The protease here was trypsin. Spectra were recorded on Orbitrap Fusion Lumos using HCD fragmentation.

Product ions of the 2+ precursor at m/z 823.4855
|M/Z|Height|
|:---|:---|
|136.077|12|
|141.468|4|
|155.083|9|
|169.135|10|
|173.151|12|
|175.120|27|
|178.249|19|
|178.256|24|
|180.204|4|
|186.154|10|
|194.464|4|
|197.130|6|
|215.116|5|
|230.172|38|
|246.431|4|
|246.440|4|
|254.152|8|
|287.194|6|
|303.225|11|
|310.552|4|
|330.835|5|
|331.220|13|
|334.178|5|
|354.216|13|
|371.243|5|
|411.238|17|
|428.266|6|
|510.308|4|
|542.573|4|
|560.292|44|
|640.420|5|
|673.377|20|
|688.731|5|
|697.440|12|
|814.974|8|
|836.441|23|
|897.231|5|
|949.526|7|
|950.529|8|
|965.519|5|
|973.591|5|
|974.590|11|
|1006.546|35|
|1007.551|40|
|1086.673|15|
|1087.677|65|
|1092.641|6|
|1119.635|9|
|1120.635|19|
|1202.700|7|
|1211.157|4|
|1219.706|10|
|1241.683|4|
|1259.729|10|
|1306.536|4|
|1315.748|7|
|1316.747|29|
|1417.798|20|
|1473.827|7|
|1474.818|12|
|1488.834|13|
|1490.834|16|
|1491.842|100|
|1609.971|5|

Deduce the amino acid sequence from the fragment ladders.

Precursor: m/z 823.4855; charge: 2+; neutral mass: 1644.956 Da.

For the y series, read from the C-terminus and start from water plus a proton (19.018):
y1 175.120: +156.102 = R
y3 371.243: +196.123 = possibly P + V
y4 428.266: +57.023 = G
y6 640.420: +212.154 = possibly L/I + V
y7 697.440: +57.020 = G
y9 973.591: +276.151 = possibly L/I + Y
y10 1086.673: +113.082 = L/I
y? 1315.748: +229.075 = possibly D + N
The last y ion falls 330.22 short of MH+, which corresponds to T with the terminal +229.16

b series | from N-terminus | start H+ (1.007):
b1 331.220: +330.213 = T with the terminal +229.16
b? 560.292: +229.072 = possibly D + N
b? 673.377: +113.085 = L/I
b? 836.441: +163.064 = Y
b? 949.526: +113.085 = L/I
b? 1006.546: +57.020 = G
b? 1119.635: +113.089 = L/I

Across the two ladders, b 1119.635 to the complement of y 428.266: 99.07 = V

Reading, N- to C-terminus: (tmt)-T<229.072>LYLGLVG<196.123>R (unresolved stretches are given as masses). Each L may be isoleucine.

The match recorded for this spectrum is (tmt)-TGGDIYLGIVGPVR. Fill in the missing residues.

GGD accounts for the 229.072 gap (calc. 229.070).
PV accounts for the 196.123 gap (calc. 196.121).
Total: 1644.940 Da calculated, 1644.956 Da from the precursor.

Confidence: secure, 99%
Peak labels:
* 136.077 = Imm-Y
* 175.120 = y1
* 230.172 = intact tag
* 254.152 = int(VGP)
* 303.225 = a1
* 331.220 = b1
* 334.178 = int(YLG)
* 354.216 = y3-NH3
* 371.243 = y3
* 411.238 = y4-NH3
* 428.266 = y4
* 510.308 = y5-NH3
* 560.292 = b4
* 640.420 = y6
* 673.377 = b5
* 697.440 = y7
* 814.974 = parent-NH3 2+
* 836.441 = b6
* 949.526 = b7
* 950.529 = b7 13C
* 973.591 = y9
* 1006.546 = b8
* 1007.551 = b8 13C
* 1086.673 = y10
* 1119.635 = b9
* 1315.748 = y13